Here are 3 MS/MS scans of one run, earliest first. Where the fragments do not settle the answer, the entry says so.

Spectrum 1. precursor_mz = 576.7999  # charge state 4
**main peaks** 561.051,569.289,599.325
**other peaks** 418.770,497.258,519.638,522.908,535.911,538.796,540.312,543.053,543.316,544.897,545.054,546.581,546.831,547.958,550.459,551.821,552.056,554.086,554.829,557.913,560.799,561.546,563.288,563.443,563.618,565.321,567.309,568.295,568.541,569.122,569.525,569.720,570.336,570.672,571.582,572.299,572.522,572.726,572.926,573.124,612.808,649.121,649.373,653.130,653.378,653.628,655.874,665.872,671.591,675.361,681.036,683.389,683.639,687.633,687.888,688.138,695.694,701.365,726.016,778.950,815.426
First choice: unassigned
Neutral mass: 2303.170 Da

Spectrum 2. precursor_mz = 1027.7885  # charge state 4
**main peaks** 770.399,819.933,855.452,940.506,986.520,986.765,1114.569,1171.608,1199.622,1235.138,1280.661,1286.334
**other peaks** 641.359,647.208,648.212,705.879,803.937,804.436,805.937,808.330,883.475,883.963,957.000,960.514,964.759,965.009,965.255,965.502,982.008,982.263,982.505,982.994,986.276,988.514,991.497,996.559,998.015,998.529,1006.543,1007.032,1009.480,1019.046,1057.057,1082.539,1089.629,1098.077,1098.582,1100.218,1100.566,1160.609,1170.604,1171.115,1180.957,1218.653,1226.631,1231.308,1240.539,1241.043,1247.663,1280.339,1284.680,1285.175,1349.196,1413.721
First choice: LHPTLNQHNLIEEVAGIDTVPNEKKQHQITAAISNSF isolated at M+1 (highly likely)
Intensity explained: 60%
Bond coverage: 14 of 36
Neutral mass: 4107.125 Da (M+1 peak)
Fragment ions: b11(2+) = 641.359, b12(2+) = 705.879, b13(2+) = 770.399, b7 = 804.436, b14(2+) = 819.933, b15(2+) = 855.452, b16(2+) = 883.963, b17(2+) = 940.506, y17(2+) = 957.000, b18(2+) = 998.015, y19(2+) = 1057.057, b20(2+) = 1098.077, b20(2+)+i = 1098.582, y20(2+) = 1114.569, y21(2+) = 1171.115, y21(2+)+i = 1171.608, b32(3+) = 1180.957, y22(2+) = 1199.622, b33(3+) = 1218.653, y23-NH3(2+) = 1226.631, y23(2+) = 1235.138, b34(3+) = 1247.663, y24(2+) = 1284.680, y24(2+)+i = 1285.175, y35(3+) = 1286.334, y25(2+) = 1349.196, y26(2+) = 1413.721

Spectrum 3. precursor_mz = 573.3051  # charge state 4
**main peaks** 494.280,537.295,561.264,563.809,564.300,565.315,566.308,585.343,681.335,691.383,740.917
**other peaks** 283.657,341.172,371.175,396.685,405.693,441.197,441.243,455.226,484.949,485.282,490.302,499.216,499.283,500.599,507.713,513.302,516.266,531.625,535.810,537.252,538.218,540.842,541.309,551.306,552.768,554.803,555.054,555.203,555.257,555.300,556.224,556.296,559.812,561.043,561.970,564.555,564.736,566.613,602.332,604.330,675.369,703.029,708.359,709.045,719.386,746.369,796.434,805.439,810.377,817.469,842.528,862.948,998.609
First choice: RATERLFPVVPDVEDPRFF (highly likely)
Mass error: +0.3 ppm
Intensity explained: 57%
Bond coverage: 7 of 18
Neutral mass: 2289.191 Da
Specificity: one end was not made by the enzyme
Fragment ions: y4(2+) = 283.657, y5(2+) = 341.172, y6-H2O(2+) = 396.685, y6(2+) = 405.693, int. PDVE = 441.197, y7(2+) = 455.226, b13(3+) = 494.280, b9(2+) = 535.810, b14(3+) = 537.295, int. PDVED = 556.224, y9(2+) = 561.264, y4 = 566.308, b10(2+) = 585.343, y5 = 681.335, b12(2+) = 691.383, b18(3+) = 709.045, b13(2+) = 740.917, b14-H2O(2+) = 796.434, b14(2+) = 805.439, y6 = 810.377, b15(2+) = 862.948

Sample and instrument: Taxon: Chlamydomonas reinhardtii. Experimental condition: run type: fraction series; strain: UTEX 90; material: whole-cell native extract; treatment: DSSO crosslinking (0.5 mM, 1 hour); extract: size exclusion chromatography fraction of native extract; fraction: SEC fraction 16. Digestion enzyme: chymotrypsin. Note that the data were acquired on Orbitrap Fusion Lumos with CID fragmentation.